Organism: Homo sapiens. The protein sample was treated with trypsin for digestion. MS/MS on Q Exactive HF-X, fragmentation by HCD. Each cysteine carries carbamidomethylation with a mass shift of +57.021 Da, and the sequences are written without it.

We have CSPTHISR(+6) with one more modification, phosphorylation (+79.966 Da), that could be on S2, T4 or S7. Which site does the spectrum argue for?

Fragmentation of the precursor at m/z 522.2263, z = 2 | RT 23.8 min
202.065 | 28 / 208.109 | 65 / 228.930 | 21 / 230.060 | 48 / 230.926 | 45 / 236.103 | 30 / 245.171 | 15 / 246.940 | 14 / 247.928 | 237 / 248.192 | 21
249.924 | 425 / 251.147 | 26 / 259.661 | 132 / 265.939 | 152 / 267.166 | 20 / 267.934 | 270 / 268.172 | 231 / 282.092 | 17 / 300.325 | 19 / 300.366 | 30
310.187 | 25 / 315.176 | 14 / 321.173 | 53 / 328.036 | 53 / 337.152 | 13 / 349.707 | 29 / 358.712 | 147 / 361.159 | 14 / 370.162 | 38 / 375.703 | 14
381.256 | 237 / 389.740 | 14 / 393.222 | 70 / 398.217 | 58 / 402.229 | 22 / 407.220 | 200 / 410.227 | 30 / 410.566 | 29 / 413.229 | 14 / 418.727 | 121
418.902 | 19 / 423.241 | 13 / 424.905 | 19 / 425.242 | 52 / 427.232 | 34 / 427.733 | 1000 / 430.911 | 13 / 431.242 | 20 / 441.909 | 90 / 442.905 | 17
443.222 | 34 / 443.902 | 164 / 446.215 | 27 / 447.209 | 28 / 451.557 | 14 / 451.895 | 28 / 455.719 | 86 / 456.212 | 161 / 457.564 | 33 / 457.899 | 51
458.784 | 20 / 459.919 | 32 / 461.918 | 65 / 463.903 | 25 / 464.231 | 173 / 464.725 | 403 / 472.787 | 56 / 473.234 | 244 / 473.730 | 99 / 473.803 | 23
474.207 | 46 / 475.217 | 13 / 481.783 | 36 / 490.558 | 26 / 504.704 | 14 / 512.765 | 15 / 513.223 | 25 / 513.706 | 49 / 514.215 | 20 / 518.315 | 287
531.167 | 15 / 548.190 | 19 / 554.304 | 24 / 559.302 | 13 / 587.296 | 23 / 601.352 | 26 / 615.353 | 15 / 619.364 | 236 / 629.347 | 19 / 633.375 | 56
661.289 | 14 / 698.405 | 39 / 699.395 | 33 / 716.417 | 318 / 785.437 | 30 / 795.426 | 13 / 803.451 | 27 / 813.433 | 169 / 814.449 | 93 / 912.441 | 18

Judged by y_6²⁺ at 358.712, y_5 at 619.364 and y_6 at 716.417, the fit is to S2 and not to T4. Agreement with y_3 at 381.256, y_4 at 518.315 and y_6 at 716.417 is found for S2 but not for S7. CS(ph)PTHISR(+6), with S2 as the site.

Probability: 99%
Fragment assignments: y_6 (716.42), y_4 (518.32), parent-H3PO4²⁺ (473.23), y_3 (381.26), y_5 (619.36), y_2 (268.17), y_6²⁺ (358.71), y_4²⁺ (259.66), y_7-H3PO4²⁺ (393.22), b_2 (328.04), b_2-H3PO4 (230.06), y_6-H2O (698.41), y_6-NH3 (699.40), y_7-H3PO4 (785.44), y_6-H2O²⁺ (349.71), y_2-NH3 (251.15), y_5-H2O (601.35), y_5²⁺ (310.19), parent-H2O²⁺ (513.22)